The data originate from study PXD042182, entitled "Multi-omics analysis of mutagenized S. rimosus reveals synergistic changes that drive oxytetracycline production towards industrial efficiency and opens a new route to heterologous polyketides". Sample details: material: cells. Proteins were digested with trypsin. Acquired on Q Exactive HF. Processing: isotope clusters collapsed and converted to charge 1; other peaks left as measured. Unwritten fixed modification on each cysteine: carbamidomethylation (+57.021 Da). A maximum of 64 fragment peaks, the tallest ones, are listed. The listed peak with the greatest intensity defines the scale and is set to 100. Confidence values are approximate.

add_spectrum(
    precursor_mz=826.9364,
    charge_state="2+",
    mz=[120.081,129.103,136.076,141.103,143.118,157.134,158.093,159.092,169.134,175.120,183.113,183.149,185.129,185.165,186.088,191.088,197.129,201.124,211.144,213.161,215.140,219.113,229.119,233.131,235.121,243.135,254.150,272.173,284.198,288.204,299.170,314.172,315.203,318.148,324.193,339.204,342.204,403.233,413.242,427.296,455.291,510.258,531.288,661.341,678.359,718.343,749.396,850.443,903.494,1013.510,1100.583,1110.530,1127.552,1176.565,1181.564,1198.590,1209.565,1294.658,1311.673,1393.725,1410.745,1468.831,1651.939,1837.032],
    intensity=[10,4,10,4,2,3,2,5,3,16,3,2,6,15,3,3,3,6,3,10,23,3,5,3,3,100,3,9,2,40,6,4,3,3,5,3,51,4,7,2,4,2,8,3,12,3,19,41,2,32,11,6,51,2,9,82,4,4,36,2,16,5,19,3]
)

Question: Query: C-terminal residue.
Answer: The residue is arginine (R).

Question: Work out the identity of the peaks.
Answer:
mz,ion
175.120,y1+ +R
288.204,y2+ +L
403.233,y3+ +D
531.288,y4+ +Q
678.359,y5+ +F
749.396,y6+ +A
850.443,y7+ +T
1013.510,y8+ +Y
1127.552,y9+ +N
1198.590,y10+ +A
1311.673,y11+ +I
1410.745,y12+ +V
243.135,b2+ +IE
342.204,b3+ +V
455.291,b4+ +I
158.093,y1-NH3+
1110.530,y9-NH3+
1181.564,y10-NH3+
1294.658,y11-NH3+
1393.725,y12-NH3+
324.193,b3-H2O+
215.140,a2+
427.296,a4+
157.134,internal IA-CO
185.129,internal IA
185.165,internal VI-CO
186.088,internal AN
201.124,internal EV-CO
213.161,internal VI
219.113,internal AF
229.119,internal EV
284.198,internal VIA
299.170,internal IAN
413.242,internal EVIA
120.081,imm(F)
136.076,imm(Y)

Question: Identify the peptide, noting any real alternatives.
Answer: IEVIANYTAFQDLR
Confidence in the match: very strong, 99%

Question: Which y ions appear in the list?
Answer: y1, y2, y3, y4, y5, y6, y7, y8, y9, y10, y11 and y12.

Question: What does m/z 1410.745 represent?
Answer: The peak at m/z 1410.745 is assigned to y12+, which represents the last 12 residues (VIANYTAFQDLR), charge 1+.

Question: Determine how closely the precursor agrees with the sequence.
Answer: Error +0.8 ppm vs. calculated m/z 826.9358.